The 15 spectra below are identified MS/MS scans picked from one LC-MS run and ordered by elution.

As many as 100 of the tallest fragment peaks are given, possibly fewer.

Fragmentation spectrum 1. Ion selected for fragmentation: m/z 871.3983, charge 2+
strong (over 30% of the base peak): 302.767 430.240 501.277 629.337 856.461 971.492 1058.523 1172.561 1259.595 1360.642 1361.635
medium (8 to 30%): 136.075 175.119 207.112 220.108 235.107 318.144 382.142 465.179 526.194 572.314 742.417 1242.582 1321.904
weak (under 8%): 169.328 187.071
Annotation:
175.12 y1
430.24 y4
501.28 y5
572.31 y6
629.34 y7
742.42 y8
856.46 y9
971.49 y10
1058.52 y11
1172.56 y12
1259.60 y13
1360.64 y14
235.11 b2
382.14 b3
318.14 b3-64
465.18 b4-18
207.11 a2
136.08 Y immonium
1361.64 y14+i
Candidates:
1) YAM[Oxidation]TSNSDNLGAAPSAR	99%

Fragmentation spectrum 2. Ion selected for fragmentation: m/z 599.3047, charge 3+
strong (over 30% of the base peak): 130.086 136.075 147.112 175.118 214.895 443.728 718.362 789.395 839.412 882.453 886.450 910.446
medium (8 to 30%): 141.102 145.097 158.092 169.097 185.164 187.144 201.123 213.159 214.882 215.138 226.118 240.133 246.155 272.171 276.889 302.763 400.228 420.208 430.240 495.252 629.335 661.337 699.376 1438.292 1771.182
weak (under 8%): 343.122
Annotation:
175.12 y1
246.16 y2
400.23 y4
661.34 y7
718.36 y8
789.40 y9
886.45 y10
443.73 y10^2
158.09 b3^2
839.41 b11
420.21 b11^2
910.45 b12
495.25 b13-18^2
882.45 a12
141.10 int AP-28
169.10 int AP
226.12 int PGA
240.13 int APA
Candidates:
1) GTRPGAGGGAGAPAGGGFGPAR	90%

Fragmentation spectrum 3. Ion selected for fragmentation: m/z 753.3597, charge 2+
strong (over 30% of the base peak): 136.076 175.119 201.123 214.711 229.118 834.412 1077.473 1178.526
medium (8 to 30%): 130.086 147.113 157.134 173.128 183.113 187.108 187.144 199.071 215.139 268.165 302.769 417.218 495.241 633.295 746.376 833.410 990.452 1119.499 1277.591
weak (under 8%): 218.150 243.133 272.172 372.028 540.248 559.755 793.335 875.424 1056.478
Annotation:
175.12 y1
417.22 y3
633.30 y5
746.38 y6
875.42 y7
990.45 y8
1077.47 y9
1178.53 y10
1277.59 y11
229.12 b2
201.12 a2
215.14 int EL-28
243.13 int EL
Candidates:
1) VEVTSDELSENQR	99%

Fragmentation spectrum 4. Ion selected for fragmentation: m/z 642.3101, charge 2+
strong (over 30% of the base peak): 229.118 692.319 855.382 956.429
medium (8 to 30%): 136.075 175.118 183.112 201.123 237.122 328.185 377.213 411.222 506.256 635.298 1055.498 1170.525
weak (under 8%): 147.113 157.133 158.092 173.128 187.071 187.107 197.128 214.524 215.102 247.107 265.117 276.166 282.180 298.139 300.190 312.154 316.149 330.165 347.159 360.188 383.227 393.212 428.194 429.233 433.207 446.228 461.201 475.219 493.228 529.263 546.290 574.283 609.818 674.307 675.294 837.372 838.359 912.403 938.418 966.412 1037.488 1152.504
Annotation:
175.12 y1
276.17 y2
377.21 y3
506.26 y4
635.30 y5
692.32 y6
855.38 y7
428.19 y7^2
956.43 y8
1055.50 y9
1170.53 y10
229.12 b2
328.19 b3
429.23 b4
158.09 y1-17
360.19 y3-17
674.31 y6-18
675.29 y6-17
837.37 y7-18
838.36 y7-17
938.42 y8-18
1037.49 y9-18
1152.50 y10-18
411.22 b4-18
574.28 b5-18
201.12 a2
300.19 a3
187.07 int GE
187.11 int DV-28
215.10 int DV
237.12 int TY-28
247.11 int TY-18
265.12 int TY
298.14 int DVT-18
316.15 int DVT
136.08 Y immonium
Candidates:
1) IDVTYGEETTR	99%

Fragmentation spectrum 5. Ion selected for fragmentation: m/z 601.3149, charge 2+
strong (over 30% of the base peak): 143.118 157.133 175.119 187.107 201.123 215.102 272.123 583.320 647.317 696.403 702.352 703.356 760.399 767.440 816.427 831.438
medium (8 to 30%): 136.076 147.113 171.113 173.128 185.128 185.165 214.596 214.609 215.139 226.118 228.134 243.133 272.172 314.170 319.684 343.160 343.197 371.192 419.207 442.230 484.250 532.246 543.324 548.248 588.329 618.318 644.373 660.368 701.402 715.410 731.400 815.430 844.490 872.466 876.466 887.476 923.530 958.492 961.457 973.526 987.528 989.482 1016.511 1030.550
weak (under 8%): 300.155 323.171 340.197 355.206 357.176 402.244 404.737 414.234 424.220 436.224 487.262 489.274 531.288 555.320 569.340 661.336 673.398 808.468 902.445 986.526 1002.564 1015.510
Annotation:
175.12 y1
272.17 y2
419.21 y3
548.25 y4
647.32 y5
760.40 y6
831.44 y7
987.53 y9
215.10 b2
272.12 b3
371.19 b4
442.23 b5
355.21 y3-64
484.25 y4-64
583.32 y5-64
696.40 y6-64
767.44 y7-64
923.53 y9-64
424.22 b5-18
187.11 a2
343.20 a4
414.23 a5
228.13 int GVA
Candidates:
1) DVGVAIVEM[Oxidation]PR	99%

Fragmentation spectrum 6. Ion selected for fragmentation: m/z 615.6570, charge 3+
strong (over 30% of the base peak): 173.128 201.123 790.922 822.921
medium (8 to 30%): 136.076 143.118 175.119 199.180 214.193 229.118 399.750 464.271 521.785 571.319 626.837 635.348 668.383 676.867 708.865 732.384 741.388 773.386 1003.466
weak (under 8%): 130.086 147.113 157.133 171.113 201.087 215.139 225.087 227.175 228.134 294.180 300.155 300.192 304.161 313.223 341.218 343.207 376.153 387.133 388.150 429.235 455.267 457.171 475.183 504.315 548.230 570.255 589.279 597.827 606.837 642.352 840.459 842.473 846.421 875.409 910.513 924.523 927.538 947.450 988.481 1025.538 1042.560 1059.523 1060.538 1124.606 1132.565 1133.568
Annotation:
175.12 y1
343.21 y6^2
399.75 y7^2
927.54 y8
464.27 y8^2
1042.56 y9
521.79 y9^2
571.32 y10^2
635.35 y11^2
708.87 y12^2
773.39 y13^2
822.92 y14^2
201.12 b2
300.19 b3
429.24 b4
668.38 y6-17
910.51 y8-17
455.27 y8-18^2
1025.54 y9-17
1124.61 y10-17
626.84 y11-17^2
676.87 y12-64^2
741.39 y13-64^2
790.92 y14-64^2
173.13 a2
143.12 int IG-28
171.11 int IG
228.13 int QV
229.12 int VE
300.16 int EIG
376.15 int VEM[Oxidation]
Candidates:
1) TVVEM[Oxidation]QVDEIGPSLRR	99%

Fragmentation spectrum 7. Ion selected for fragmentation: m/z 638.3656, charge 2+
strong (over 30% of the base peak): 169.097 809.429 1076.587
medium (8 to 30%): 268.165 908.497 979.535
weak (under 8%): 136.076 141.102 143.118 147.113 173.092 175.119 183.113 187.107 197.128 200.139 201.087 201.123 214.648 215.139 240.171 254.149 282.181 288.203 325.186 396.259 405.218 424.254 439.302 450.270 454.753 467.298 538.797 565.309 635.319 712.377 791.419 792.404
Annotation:
175.12 y1
565.31 y5
712.38 y6
809.43 y7
405.22 y7^2
908.50 y8
454.75 y8^2
979.54 y9
1076.59 y10
538.80 y10^2
200.14 b2
467.30 b5
792.40 y7-17
183.11 b2-17
450.27 b5-17
439.30 a5
141.10 int PA-28
169.10 int PA
197.13 int VP
268.17 int PAV
396.26 int KPAV
635.32 int PFGGIY
136.08 Y immonium
Candidates:
1) AKPAVPFGGIYR	99%

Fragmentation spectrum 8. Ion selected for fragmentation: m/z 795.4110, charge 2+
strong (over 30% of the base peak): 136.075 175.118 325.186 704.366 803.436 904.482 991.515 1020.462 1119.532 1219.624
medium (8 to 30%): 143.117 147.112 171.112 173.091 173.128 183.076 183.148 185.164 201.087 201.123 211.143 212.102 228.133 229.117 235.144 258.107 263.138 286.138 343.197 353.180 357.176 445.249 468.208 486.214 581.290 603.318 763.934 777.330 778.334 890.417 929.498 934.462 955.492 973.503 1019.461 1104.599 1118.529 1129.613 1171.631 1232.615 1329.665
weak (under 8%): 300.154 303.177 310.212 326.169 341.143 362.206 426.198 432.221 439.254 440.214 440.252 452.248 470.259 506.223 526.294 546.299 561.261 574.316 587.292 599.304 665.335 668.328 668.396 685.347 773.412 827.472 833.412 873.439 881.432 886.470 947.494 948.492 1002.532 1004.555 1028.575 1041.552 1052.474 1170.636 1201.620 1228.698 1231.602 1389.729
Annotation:
175.12 y1
445.25 y5
546.30 y6
603.32 y7
704.37 y8
803.44 y9
904.48 y10
991.52 y11
1104.60 y12
1219.62 y13
1389.73 y15
201.09 b2
258.11 b3
486.21 b5
599.30 b6
886.47 y10-18
973.50 y11-18
1201.62 y13-18
183.08 b2-18
353.18 b4-18
468.21 b5-18
581.29 b6-18
668.33 b7-18
173.09 a2
143.12 int GI-28
171.11 int GI
173.13 int LS-28
201.12 int LS
229.12 int ID
286.14 int GID
357.18 int AGID
Candidates:
1) EAGIDLSTVTGTGVGGR	99%

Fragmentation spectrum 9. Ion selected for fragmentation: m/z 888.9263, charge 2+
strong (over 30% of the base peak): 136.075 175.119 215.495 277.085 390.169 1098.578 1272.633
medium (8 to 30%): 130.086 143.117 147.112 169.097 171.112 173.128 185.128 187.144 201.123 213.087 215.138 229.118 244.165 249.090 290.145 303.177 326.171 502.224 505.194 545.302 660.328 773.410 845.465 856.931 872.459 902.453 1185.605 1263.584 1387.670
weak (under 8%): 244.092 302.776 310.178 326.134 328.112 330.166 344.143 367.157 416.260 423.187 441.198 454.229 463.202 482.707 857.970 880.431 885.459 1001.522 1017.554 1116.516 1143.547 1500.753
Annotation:
175.12 y1
303.18 y2
416.26 y3
545.30 y4
660.33 y5
773.41 y6
902.45 y7
1001.52 y8
1098.58 y9
1185.61 y10
1272.63 y11
1387.67 y12
1500.75 y13
277.09 b2
390.17 b3
505.19 b4
213.09 b2-64
326.17 b3-64
441.20 b4-64
249.09 a2
201.12 int LD-28
229.12 int LD
Candidates:
1) M[Oxidation]ELDSSPVEIDELQR	99%

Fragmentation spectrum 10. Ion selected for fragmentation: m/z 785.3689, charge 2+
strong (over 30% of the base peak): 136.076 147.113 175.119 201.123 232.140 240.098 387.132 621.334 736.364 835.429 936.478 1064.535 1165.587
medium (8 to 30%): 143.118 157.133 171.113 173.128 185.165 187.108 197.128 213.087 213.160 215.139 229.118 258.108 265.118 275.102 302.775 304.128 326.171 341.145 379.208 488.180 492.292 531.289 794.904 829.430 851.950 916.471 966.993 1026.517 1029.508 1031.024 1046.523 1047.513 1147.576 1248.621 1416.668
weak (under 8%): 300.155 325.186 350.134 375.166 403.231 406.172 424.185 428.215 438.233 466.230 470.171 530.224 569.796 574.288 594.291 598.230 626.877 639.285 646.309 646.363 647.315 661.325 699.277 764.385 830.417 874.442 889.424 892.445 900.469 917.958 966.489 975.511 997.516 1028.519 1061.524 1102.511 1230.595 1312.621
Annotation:
175.12 y1
232.14 y2
379.21 y3
492.29 y4
621.33 y5
736.36 y6
835.43 y7
936.48 y8
1064.54 y9
1165.59 y10
1312.62 y11
258.11 b2
1046.52 y9-18
1047.51 y9-17
1147.58 y10-18
574.29 y10-18^2
1248.62 y11-64
240.10 b2-18
341.15 b3-64
387.13 b3-18
488.18 b4-18
173.13 int TV-28
201.12 int TV
Candidates:
1) EQM[Oxidation]TQTVDELFGR	99%

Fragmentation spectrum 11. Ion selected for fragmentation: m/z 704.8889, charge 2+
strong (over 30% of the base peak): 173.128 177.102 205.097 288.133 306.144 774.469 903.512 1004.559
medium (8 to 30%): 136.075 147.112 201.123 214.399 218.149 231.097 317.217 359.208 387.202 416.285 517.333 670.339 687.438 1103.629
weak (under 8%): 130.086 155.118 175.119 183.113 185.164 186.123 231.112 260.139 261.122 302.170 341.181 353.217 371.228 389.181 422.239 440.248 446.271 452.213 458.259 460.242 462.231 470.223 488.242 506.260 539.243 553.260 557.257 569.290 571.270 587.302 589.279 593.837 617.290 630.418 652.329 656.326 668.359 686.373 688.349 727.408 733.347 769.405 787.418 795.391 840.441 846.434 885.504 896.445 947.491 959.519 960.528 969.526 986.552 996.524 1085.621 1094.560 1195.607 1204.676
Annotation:
147.11 y1
218.15 y2
317.22 y3
416.29 y4
517.33 y5
630.42 y6
687.44 y7
774.47 y8
903.51 y9
1004.56 y10
1103.63 y11
1204.68 y12
205.10 b2
306.14 b3
506.26 b5
130.09 y1-17
201.12 y2-17
885.50 y9-18
986.55 y10-18
1085.62 y11-18
593.84 y12-18^2
288.13 b3-18
387.20 b4-18
617.29 b6-18
177.10 a2
231.10 int TE
302.17 int TVT
371.23 int GITV
Candidates:
1) GFTVTESGITVVAK	99%

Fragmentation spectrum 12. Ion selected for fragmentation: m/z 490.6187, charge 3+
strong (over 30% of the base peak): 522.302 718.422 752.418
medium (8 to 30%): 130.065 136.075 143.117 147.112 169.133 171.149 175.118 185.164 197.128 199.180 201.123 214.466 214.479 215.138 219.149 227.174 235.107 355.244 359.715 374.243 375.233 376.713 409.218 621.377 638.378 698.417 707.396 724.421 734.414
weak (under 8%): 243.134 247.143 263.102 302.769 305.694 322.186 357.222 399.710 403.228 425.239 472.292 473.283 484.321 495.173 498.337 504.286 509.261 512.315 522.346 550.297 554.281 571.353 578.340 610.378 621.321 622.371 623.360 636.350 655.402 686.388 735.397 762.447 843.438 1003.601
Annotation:
322.19 y2
409.22 y3
522.30 y4
718.42 y6
359.72 y6^2
636.35 y10^2
355.24 b3
638.38 b5
752.42 b6
376.71 b6^2
425.24 b7^2
504.29 y4-18
734.41 b6-18
735.40 b6-17
171.15 a2
610.38 a5
724.42 a6
169.13 int PV-28
197.13 int PV
201.12 int IS
357.22 int ISR
554.28 int RPWN
Candidates:
1) VVRPWNPVISRF	99%

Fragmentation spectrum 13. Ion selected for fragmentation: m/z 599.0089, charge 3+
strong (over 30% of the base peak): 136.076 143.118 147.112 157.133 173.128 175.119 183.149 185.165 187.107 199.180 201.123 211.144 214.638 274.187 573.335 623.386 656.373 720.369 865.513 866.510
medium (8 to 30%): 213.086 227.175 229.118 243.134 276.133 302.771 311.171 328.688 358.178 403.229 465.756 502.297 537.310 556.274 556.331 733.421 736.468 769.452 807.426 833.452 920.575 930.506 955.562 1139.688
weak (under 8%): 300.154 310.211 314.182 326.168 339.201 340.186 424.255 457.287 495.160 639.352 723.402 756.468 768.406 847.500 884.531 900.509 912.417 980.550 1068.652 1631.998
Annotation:
175.12 y1
274.19 y2
403.23 y3
502.30 y4
573.34 y5
720.37 y6
833.45 y7
930.51 y8
465.76 y8^2
314.18 b3
623.39 b6
736.47 b7
865.51 b8
656.37 y6-64
769.45 y7-64
866.51 y8-64
847.50 b8-18
424.26 b8-18^2
300.15 int AVE
310.21 int PVL
311.17 int NPV
340.19 int LEP
358.18 int PIM[Oxidation]
Candidates:
1) KANPVLLEPIM[Oxidation]AVEVR	99%

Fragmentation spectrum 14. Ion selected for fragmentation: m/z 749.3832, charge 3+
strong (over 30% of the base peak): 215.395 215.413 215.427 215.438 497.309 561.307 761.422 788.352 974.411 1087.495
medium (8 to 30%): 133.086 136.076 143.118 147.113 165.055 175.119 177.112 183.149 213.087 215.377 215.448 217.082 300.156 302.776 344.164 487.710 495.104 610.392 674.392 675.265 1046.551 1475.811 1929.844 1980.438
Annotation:
147.11 y1
561.31 y5
674.39 y6
761.42 y7
1046.55 y10
675.27 b6
788.35 b7
974.41 b9
1087.50 b10
497.31 y5-64
610.39 y6-64
300.16 int IEG
344.16 int PVM[Oxidation]
Candidates:
1) M[Oxidation]SDPDLIEGIIDAVSIPVM[Oxidation]AK	90%

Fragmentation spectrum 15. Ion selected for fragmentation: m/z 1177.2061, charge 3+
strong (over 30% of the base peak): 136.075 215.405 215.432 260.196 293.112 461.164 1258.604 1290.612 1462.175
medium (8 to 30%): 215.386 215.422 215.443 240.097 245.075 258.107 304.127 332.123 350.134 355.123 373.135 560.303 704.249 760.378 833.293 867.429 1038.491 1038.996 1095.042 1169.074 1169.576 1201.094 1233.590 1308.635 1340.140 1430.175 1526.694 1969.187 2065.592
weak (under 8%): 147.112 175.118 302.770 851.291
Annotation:
147.11 y1
260.20 y2
560.30 y5
760.38 y7
1038.49 y18^2
1095.04 y19^2
1290.61 y22^2
1340.14 y23^2
1462.18 y25^2
350.13 b3
1258.60 y22-64^2
1430.18 y25-64^2
332.12 b3-18
461.16 b4-18
704.25 b6-18
833.29 b7-18
240.10 int EQ-18
245.08 int DE
258.11 int EQ
293.11 int YE
355.12 int EQD-18
373.14 int EQD
136.08 Y immonium
1039.00 y18^2+i
Candidates:
1) EGYEQDEVDEFLDEVVEAM[Oxidation]RQLEAENADLK	90%

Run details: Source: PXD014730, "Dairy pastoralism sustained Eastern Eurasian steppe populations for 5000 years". Ancient dental calculus from individuals at archaeological sites in the Eastern Eurasian steppe was analysed by shotgun proteomics to detect dietary milk proteins. The aim was to date the onset of ruminant and horse dairying across about 5000 years. Experimental condition: organism: Homo sapiens (ancient); material: dental calculus; extract: demineralized, SP3 protein extraction. Peptides were generated by digestion with trypsin. The measurements were made on Q Exactive.